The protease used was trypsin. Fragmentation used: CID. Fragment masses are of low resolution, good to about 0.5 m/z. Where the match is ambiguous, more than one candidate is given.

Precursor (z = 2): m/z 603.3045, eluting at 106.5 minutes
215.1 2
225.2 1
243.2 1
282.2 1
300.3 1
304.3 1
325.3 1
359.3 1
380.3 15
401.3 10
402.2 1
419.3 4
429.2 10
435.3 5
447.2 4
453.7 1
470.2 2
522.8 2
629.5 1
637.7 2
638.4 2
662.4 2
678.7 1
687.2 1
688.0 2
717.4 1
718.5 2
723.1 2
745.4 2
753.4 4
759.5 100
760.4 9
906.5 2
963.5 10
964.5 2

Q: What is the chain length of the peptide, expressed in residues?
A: Its length is 10 residues.

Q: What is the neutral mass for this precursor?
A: Multiplying (m/z − 1.00728) by 2 gives a neutral mass of 1204.594 Da.

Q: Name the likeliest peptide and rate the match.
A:
1) EIGFPQVMER, probability 99%

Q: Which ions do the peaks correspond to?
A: 759.5: y6 | 380.3: y6++ | 963.5: y8 | 429.2: b4-H2O | 760.4: y6 M+1 | 435.3: y3 | 447.2: b4 | 419.3: a4 | 753.4: b7-H2O | 662.4: y5 | 964.5: y8 M+1

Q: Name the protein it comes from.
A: Glucose-6-phosphate isomerase (B9G79_14760, A0A1Z3NBC0, Bdellovibrio bacteriovorus), residues 31 to 40.

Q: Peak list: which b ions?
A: b4.